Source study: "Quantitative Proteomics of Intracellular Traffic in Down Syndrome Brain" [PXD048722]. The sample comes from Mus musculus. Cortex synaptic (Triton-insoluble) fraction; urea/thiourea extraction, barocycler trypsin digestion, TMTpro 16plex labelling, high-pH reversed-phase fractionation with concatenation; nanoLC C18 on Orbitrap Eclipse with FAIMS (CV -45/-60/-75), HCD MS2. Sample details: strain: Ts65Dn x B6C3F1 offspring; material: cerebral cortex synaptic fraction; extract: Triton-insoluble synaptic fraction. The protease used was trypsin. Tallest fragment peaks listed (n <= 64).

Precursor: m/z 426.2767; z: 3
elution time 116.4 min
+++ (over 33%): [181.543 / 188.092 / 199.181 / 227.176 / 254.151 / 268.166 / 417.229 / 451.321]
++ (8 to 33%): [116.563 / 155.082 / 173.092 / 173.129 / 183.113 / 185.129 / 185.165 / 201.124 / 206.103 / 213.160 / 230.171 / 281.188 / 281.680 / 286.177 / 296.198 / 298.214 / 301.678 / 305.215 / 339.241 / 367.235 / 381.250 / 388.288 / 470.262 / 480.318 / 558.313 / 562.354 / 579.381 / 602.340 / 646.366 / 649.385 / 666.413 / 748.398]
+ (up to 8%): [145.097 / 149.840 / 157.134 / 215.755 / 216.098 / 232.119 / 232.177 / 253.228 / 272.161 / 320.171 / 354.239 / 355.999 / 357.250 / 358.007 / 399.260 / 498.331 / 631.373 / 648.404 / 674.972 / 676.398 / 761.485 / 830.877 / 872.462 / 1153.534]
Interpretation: LLATVLSQK[TMTpro]
Confidence: 0.99
Also possible: -
Chemical formula: C52[13C]7H106N12[15N]2O16
Precursor error: -0.3 ppm
Backbone bonds with an ion: 7 of 8
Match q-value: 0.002
Protein: Caskin-1 (Caskin1, Q6P9K8)
Protein positions: 414-422
Organism: Mus musculus
Measured neutral mass: 1275.808 Da
Stretches of unproven order: none
Peak assignments: y1+ 451.321, a2+ 199.181, b2+ 227.176, internal ATV-H2O 254.151, internal LAT-H2O 268.166, y2-NH3+ 562.354, whole tag 305.215, b4-H2O+ 381.250, y3+ 666.413, internal LAT 286.177, y2-NH3++ 281.680, b5-H2O+ 480.318, y2+ 579.381, y3-NH3+ 649.385, b3+ 298.214, internal ATV 272.161, y3-H2O+ 648.404, b5+ 498.331, b4+ 399.260, y4-H2O+ 761.485